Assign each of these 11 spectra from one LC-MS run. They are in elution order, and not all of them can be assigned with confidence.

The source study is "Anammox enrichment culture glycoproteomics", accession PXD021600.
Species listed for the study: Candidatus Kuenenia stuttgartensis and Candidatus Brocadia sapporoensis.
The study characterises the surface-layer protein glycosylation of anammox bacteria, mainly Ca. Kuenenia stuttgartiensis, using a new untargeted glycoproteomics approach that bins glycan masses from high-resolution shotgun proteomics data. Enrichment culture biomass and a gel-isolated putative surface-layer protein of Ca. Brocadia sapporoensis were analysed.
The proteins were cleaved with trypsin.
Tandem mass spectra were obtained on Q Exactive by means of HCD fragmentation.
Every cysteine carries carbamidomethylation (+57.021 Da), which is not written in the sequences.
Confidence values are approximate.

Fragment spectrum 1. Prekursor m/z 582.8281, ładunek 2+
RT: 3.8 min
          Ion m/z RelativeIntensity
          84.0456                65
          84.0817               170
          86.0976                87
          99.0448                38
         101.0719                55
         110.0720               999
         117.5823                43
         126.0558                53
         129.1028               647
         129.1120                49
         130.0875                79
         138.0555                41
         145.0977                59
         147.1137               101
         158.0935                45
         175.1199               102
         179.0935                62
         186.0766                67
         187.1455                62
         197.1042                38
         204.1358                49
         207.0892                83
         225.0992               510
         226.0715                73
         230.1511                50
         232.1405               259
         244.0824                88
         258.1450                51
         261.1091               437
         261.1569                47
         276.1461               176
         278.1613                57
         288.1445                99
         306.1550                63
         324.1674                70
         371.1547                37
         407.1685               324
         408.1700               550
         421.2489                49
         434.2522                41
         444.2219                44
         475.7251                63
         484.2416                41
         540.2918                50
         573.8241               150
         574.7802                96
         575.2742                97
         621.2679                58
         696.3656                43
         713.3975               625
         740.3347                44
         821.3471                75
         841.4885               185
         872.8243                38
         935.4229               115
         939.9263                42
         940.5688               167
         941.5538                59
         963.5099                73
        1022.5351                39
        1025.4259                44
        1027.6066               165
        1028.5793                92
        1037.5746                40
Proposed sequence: HSVKPLAQER - 0.98
Identified fragments:
Imm-E-H2O	84.0456
Imm-K-NH3	84.0817
Imm-L/I	86.0976
Imm-Q	101.0719
Imm-H	110.0720
y1-NH3	158.0935
y1	175.1199
a2	197.1042
b2-H2O	207.0892
b2	225.0992
b3-H2O	306.1550
b3	324.1674
y7^2+	421.2489
b4-H2O	434.2522
p-H2O^2+	573.8241
y6-NH3	696.3656
y6	713.3975
y7	841.4885
y8	940.5688
y9	1027.6066

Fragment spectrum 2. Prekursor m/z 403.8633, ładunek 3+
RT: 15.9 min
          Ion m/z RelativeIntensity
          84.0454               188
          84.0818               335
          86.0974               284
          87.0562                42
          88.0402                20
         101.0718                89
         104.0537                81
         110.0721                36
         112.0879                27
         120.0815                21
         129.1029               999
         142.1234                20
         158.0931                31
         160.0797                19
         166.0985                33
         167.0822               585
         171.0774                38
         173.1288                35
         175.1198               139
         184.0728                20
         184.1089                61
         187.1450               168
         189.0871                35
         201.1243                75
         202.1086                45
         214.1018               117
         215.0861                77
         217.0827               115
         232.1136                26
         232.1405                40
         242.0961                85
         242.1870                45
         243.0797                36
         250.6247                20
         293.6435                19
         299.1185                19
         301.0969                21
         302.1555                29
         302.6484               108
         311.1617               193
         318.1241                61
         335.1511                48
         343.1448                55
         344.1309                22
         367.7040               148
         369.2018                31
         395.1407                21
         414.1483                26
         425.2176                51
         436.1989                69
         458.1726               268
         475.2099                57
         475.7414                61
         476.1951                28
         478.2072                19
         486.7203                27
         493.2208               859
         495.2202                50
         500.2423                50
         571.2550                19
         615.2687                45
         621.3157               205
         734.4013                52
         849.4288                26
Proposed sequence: QMTDLKGTCR - 0.99
Identified fragments:
Imm-Q-NH3	84.0454
Imm-K-NH3	84.0818
Imm-L/I	86.0974
Imm-D	88.0402
a1	101.0718
Imm-M	104.0537
Imm-R-NH3	112.0879
y1-NH3	158.0931
y1	175.1198
internal TD-CO	189.0871
internal TD	217.0827
a2	232.1136
b2-H2O	242.0961
internal LK	242.1870
b2-NH3	243.0797
y5-H2O^2+	302.1555
y5-NH3^2+	302.6484
y5^2+	311.1617
y2-NH3	318.1241
y2	335.1511
b3-H2O	343.1448
b3-NH3	344.1309
y6^2+	367.7040
y7^2+	425.2176
y3	436.1989
b4-H2O	458.1726
y4-H2O	475.2099
y8^2+	475.7414
y4-NH3	476.1951
y4	493.2208
b5-H2O	571.2550
y5	621.3157
y6	734.4013
y7	849.4288

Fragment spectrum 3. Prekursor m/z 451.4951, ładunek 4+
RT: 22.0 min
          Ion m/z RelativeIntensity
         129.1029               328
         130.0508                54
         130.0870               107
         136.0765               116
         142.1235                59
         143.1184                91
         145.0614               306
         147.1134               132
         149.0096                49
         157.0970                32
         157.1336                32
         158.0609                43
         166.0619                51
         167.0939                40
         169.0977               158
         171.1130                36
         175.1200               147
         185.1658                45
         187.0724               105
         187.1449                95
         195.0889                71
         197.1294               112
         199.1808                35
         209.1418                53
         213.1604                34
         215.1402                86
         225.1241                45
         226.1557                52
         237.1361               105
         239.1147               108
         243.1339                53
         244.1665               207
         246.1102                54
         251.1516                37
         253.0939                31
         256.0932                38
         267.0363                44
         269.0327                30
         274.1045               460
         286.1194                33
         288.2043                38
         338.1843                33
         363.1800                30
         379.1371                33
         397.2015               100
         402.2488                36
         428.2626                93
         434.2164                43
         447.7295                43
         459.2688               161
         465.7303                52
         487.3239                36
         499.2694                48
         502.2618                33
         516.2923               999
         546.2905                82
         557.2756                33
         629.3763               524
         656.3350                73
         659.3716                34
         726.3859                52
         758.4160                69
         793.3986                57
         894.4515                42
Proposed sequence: ITHVIRGDDHISNTPK - 0.90
Identified fragments:
y1-H2O	129.1029
y1-NH3	130.0870
y1	147.1134
a2	187.1449
b2-H2O	197.1294
b2	215.1402
y2-H2O	226.1557
y2	244.1665
y5	546.2905
y6	659.3716
y13^2+	726.3859

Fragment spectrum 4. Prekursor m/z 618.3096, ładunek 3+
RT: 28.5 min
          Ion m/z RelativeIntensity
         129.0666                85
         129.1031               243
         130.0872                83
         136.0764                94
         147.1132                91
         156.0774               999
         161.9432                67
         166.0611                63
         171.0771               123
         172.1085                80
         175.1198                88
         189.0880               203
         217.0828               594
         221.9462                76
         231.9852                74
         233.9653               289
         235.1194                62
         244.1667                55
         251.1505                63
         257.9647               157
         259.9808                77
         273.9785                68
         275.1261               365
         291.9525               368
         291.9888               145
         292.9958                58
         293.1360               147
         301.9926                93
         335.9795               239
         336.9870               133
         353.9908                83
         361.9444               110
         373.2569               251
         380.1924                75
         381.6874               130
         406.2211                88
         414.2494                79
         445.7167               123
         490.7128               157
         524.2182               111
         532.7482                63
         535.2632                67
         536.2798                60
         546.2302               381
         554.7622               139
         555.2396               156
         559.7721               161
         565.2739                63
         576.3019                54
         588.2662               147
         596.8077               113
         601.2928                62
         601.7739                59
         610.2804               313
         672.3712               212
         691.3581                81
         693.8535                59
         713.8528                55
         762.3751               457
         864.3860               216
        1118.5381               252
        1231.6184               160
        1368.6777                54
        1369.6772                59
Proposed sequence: TDIPHRANADAGVEIHH - 0.99
Identified fragments:
y1	156.0774
a2	189.0880
b2	217.0828
y2-H2O	275.1261
y2	293.1360
internal EIH	380.1924
y3	406.2211
y4	535.2632
internal PHRAN	576.3019
b12-H2O^2+	601.2928
y6	691.3581
y13^2+	713.8528

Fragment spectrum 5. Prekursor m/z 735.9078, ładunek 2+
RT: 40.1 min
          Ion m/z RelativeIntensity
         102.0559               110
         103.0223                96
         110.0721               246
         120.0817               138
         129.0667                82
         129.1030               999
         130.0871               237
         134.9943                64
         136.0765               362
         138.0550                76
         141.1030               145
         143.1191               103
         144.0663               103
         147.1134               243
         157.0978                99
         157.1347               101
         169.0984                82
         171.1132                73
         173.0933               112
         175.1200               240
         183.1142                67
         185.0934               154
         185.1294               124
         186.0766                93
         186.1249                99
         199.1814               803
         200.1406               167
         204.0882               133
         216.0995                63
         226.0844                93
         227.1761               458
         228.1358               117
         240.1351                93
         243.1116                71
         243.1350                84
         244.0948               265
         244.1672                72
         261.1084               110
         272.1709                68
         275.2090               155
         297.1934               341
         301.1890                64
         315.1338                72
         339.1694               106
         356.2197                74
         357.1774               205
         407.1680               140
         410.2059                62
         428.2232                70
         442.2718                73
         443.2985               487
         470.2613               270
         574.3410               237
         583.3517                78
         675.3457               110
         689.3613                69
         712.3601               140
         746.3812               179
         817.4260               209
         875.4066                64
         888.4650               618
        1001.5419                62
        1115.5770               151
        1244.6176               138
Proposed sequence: IIENIAAGDMPAKK - 0.99
Identified fragments:
Imm-E	102.0559
internal AG	129.0667
y1-H2O	129.1030
y1-NH3	130.0871
internal PA-CO	141.1030
y1	147.1134
internal IA-CO	157.1347
internal PA	169.0984
internal IA	185.1294
a2	199.1814
internal AK	200.1406
internal EN-CO	216.0995
internal EN-H2O	226.0844
b2	227.1761
internal NI	228.1358
internal IE	243.1350
internal EN	244.0948
y2	275.2090
internal PAK	297.1934
internal IEN-H2O	339.1694
b3	356.2197
internal IEN	357.1774
y4	443.2985
b4	470.2613
y5	574.3410
b5	583.3517
y6	689.3613
y7	746.3812
y8	817.4260
y9	888.4650
y10	1001.5419
y11	1115.5770
y12	1244.6176

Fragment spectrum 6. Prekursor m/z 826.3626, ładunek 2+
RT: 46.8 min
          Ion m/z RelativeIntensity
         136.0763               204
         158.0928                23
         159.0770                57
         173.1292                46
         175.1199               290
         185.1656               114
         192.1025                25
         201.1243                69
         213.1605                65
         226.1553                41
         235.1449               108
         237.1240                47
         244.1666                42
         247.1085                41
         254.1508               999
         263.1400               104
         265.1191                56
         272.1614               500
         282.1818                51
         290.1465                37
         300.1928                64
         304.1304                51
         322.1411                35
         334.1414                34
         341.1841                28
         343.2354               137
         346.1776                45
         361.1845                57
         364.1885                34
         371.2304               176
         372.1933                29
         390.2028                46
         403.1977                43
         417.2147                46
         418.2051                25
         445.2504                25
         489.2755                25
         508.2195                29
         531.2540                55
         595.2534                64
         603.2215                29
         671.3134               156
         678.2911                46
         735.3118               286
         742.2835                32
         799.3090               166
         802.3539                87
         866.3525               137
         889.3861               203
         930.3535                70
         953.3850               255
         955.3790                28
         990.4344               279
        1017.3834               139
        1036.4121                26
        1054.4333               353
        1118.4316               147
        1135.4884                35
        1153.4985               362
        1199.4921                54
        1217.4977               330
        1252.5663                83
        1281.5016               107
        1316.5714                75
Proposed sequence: ASIVYTSMGM(ox)SM(ox)ADR - 0.99
Identified fragments:
Imm-Y	136.0763
y1-NH3	158.0928
b2	159.0770
internal SI-CO	173.1292
y1	175.1199
internal IV-CO	185.1656
internal SI	201.1243
internal IV	213.1605
internal VY-CO	235.1449
internal YT-CO	237.1240
a3	244.1666
internal YT-H2O	247.1085
b3-H2O	254.1508
internal VY	263.1400
internal YT	265.1191
b3	272.1614
internal SIV-H2O	282.1818
y2	290.1465
internal SIV	300.1928
a4	343.2354
internal VYT-H2O	346.1776
y3	361.1845
internal VYT	364.1885
b4	371.2304
y4	508.2195
y5-CH4SO	531.2540
y5	595.2534
y6-CH4SO	678.2911
y7-CH4SO	735.3118
y6	742.2835
y7	799.3090
y8-CH4SO	866.3525
y8	930.3535
y9-CH4SO	953.3850
y9	1017.3834
y10-CH4SO	1054.4333
y10	1118.4316
y11-CH4SO	1217.4977
y11	1281.5016
y12-CH4SO	1316.5714

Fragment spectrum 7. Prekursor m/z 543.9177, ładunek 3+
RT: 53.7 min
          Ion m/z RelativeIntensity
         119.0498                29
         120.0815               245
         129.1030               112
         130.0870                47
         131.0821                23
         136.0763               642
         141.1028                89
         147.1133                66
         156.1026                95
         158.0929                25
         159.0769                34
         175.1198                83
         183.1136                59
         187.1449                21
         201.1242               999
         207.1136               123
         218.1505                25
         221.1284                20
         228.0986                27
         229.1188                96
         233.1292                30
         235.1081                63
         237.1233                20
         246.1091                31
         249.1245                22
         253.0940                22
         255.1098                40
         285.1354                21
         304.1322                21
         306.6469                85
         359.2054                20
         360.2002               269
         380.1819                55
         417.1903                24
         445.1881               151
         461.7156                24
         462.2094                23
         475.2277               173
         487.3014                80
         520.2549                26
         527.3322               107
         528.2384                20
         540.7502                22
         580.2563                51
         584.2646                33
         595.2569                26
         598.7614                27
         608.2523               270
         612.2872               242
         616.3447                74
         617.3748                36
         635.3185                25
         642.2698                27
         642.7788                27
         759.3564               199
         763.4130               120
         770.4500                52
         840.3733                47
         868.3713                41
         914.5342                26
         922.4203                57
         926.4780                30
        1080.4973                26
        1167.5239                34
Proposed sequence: DIYASGTYFHDGGAR - 0.99
Identified fragments:
Imm-F	120.0815
internal AS-CO	131.0821
Imm-Y	136.0763
y1-NH3	158.0929
internal AS	159.0769
y1	175.1198
a2	201.1242
internal YA-CO	207.1136
internal SGT-H2O	228.0986
b2	229.1188
internal YA	235.1081
internal SGT	246.1091
internal HD	253.0940
internal FH	285.1354
y6^2+	306.6469
y4	360.2002
y7^2+	380.1819
y8^2+	461.7156
y5	475.2277
y10^2+	540.7502
y11^2+	584.2646
y6-NH3	595.2569
y6	612.2872
y7	759.3564
y8	922.4203
y10	1080.4973
y11	1167.5239

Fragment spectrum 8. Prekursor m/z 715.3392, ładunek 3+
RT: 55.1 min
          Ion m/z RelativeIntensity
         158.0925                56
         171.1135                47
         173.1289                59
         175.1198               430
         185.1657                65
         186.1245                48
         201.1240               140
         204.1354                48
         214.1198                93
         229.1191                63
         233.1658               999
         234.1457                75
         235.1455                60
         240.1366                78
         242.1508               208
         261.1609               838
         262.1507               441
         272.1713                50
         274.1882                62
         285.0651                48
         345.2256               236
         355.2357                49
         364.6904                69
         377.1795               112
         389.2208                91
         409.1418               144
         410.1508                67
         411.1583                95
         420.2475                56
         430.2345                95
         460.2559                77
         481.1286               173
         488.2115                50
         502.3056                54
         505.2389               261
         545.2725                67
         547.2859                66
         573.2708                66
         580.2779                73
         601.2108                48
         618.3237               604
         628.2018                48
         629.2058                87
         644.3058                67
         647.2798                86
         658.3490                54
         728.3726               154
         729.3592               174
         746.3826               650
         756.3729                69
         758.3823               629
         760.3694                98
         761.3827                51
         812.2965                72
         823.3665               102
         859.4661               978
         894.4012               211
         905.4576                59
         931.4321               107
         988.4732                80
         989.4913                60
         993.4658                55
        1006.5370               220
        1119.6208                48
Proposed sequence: M(ox)NKQELVEYVANECSVSK - 0.90
Identified fragments:
y2	234.1457
y4	420.2475
y5	580.2779
b5	647.2798
b6	760.3694
y7	823.3665
y8	894.4012
b8	988.4732
y9	993.4658

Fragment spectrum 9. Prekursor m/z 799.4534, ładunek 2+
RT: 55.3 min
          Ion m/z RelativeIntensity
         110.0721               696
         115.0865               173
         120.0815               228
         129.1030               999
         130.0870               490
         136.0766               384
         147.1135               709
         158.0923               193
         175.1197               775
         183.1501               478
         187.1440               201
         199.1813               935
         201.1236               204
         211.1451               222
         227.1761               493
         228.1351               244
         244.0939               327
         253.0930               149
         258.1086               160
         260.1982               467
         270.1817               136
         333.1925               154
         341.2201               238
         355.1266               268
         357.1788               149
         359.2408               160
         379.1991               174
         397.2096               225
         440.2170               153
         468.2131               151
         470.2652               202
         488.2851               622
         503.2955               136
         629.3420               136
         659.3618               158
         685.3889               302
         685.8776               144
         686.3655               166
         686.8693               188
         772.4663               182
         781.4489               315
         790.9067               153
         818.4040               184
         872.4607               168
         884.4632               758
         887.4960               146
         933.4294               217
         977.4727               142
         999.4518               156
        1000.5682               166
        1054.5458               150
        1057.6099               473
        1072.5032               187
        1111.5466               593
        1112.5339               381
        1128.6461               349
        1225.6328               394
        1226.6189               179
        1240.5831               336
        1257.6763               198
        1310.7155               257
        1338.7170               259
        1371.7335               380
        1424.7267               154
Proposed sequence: ILNEAGIDRENILK - 0.99
Identified fragments:
y1-H2O	129.1030
y1-NH3	130.0870
y1	147.1135
a2	199.1813
b2	227.1761
internal EAG	258.1086
y2	260.1982
b3	341.2201
internal LNE	357.1788
b4	470.2652
y11^2+	629.3420
y12^2+	686.3655
y12^2+ iso1	686.8693
y6	772.4663
y7	887.4960
y8	1000.5682
y9	1057.6099
y10	1128.6461
b11	1225.6328
y11	1257.6763
a12	1310.7155
b12	1338.7170
y12	1371.7335

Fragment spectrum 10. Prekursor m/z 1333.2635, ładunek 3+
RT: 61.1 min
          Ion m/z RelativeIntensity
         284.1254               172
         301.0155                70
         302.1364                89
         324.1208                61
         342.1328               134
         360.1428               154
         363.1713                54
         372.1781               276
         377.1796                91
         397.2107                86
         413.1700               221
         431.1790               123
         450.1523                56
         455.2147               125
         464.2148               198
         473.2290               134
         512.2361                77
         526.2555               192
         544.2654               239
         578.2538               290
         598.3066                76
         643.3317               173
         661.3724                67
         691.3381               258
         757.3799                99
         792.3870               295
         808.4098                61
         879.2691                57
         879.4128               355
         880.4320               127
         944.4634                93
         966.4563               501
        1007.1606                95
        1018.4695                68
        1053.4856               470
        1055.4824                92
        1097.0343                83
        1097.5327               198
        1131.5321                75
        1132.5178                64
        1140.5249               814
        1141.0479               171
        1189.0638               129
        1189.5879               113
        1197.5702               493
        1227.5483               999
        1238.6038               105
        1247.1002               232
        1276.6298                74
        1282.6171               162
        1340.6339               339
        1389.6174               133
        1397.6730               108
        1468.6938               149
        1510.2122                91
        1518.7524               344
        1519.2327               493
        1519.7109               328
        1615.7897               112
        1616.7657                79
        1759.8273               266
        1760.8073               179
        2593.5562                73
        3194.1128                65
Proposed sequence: no confident match

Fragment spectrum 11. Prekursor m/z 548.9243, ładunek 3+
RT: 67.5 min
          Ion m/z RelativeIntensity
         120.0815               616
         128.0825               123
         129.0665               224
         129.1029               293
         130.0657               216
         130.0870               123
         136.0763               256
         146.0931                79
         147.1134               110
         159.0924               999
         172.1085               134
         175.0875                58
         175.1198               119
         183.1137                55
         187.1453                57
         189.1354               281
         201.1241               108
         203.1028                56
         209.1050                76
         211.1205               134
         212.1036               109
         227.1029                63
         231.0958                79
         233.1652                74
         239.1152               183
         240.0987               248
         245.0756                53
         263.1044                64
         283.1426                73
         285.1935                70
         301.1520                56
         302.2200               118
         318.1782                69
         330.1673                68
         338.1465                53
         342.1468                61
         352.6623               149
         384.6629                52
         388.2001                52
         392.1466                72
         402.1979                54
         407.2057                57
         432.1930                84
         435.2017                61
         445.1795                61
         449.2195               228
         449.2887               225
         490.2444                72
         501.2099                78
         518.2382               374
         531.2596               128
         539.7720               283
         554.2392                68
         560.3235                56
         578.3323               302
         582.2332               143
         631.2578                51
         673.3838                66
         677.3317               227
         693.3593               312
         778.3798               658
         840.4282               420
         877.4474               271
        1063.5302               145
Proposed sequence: M(ox)PEAHWLTEVMER - 0.90
Identified fragments:
Imm-W	159.0924
y1	175.1198
b6^2+	384.6629
b7-H2O^2+	432.1930
y3	435.2017
b4	445.1795
b5-CH4SO	518.2382
a5	554.2392
b5	582.2332
y7	877.4474
y8	1063.5302